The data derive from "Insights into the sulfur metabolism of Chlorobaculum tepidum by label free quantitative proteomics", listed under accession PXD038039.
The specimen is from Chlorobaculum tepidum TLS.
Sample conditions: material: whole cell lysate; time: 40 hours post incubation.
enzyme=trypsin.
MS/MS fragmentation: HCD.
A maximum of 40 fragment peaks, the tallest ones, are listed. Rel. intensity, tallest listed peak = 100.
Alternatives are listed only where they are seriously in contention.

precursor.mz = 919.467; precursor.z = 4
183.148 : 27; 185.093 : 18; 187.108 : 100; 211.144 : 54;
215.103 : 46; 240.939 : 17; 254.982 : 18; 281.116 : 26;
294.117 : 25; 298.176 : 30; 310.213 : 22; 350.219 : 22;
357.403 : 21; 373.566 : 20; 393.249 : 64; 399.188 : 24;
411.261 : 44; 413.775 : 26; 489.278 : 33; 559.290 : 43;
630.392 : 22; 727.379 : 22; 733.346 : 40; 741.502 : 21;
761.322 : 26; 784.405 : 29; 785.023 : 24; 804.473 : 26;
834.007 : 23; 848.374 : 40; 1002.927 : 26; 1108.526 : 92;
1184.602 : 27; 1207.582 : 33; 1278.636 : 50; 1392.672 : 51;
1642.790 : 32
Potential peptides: {"DVSDPVPLVTVPSLLGSGAEVSYNAVFIDEDEGRK": "high"}
Mods: none
Calculated monoisotopic mass: 3673.8363 Da
Matched intensity: 53%
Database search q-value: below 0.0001
Organism: Chlorobaculum tepidum
Assignments:
y4 489.278
y6 733.346
y7 848.374
y9 1108.526
y11 1278.636
y12 1392.672
b2 215.103
a2 187.108
int(PL-28) 183.148
int(PS) 185.093
int(PL) 211.144
int(TVP) 298.176
int(VPL) 310.213
int(VSDP) 399.188
int(PLVT) 411.261